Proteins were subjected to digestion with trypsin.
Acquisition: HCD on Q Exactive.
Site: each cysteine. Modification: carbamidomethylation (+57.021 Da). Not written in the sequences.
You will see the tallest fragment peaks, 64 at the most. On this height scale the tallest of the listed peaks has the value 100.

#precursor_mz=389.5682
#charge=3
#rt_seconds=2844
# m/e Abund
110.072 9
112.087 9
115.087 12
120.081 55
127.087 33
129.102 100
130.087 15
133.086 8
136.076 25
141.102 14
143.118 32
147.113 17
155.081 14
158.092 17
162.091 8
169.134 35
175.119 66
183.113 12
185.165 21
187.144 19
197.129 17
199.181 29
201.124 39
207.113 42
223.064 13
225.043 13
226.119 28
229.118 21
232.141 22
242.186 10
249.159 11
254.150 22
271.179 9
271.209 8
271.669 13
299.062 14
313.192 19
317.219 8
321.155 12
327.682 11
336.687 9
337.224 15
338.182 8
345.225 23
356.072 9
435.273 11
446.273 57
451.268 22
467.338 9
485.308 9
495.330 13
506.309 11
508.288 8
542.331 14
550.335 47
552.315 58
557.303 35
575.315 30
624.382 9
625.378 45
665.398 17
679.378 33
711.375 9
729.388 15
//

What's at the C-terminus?
That is arginine (R).

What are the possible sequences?
KIPVGPETLGR
Reliability: 99%

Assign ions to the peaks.
175.119 y1 | 446.273 y4 | 557.303 y5-H2O | 575.315 y5 | 345.225 y3 | 254.150 internal-PVG | 232.141 y2 | 158.092 y1-NH3 | 729.388 y7 | 495.330 b5 | 327.682 y6-H2O++ | 242.186 b2 | 336.687 y6++ | 467.338 a5 | 112.087 immonium R-NH3 | 711.375 y7-H2O

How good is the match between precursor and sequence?
By calculation the m/z is 389.5679, which means an error of +0.7 ppm.